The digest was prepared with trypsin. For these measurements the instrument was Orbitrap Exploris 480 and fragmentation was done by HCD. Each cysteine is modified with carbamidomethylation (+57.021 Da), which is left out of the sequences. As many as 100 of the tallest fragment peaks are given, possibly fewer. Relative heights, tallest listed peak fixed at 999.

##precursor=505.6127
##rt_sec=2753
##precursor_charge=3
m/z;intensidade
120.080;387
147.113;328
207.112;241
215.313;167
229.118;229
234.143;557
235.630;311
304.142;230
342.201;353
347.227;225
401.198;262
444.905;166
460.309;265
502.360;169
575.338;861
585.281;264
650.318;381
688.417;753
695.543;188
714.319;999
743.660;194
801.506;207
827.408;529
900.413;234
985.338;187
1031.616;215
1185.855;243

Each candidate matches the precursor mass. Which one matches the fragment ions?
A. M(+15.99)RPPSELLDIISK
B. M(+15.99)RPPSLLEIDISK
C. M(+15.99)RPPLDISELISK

A.

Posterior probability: 99%
Fragment matches: 147.113 [y(1)] | 234.143 [y(2)] | 347.227 [y(3)] | 460.309 [y(4)] | 575.338 [y(5)] | 688.417 [y(6)] | 801.506 [y(7)] | 304.142 [b(2)] | 401.198 [b(3)] | 585.281 [b(5)] | 714.319 [b(6)] | 827.408 [b(7)] | 650.318 [b(6)-CH4SO] | 229.118 [int. LD] | 342.201 [int. LLD]